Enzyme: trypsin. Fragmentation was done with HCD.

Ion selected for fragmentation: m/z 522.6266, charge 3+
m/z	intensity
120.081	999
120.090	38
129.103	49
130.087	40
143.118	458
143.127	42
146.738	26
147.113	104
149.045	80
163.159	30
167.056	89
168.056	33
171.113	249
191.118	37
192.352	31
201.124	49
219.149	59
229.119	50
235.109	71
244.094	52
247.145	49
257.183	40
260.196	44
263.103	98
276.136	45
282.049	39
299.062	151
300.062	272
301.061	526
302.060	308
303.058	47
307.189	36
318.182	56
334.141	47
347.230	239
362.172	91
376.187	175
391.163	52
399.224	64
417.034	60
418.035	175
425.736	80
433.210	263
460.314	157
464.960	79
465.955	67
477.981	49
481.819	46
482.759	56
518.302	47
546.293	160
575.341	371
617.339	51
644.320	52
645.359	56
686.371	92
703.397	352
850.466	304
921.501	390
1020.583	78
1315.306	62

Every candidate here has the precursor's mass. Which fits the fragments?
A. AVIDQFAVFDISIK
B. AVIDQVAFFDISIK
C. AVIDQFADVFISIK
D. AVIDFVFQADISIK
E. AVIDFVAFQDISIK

Choice E, AVIDFVAFQDISIK. b and y ions matched: 7 for A, 7 for B, 6 for C, 11 for D and 14 for E.

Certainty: confident, 99%
Annotation: 120.081 is F immonium | 143.118 is a2 | 921.501 is y8 | 575.341 is y5 | 703.397 is y6 | 850.466 is y7 | 433.210 is int(DFVA) | 171.113 is b2 | 347.230 is y3 | 376.187 is int(IDF) | 546.293 is b5 | 460.314 is y4 | 147.113 is y1 | 263.103 is int(DF) | 686.371 is y6-NH3 | 362.172 is int(DFV) | 425.736 is y7^2 | 1020.583 is y9 | 235.109 is int(DF-CO) | 399.224 is b4 | 219.149 is int(FV-CO) | 645.359 is b6 | 318.182 is int(FVA) | 391.163 is int(FQD) | 244.094 is int(QD) | 229.119 is int(ID) | 247.145 is int(FV) | 129.103 is y1-H2O | 201.124 is int(IS) | 276.136 is int(FQ) | 260.196 is y2 | 130.087 is y1-NH3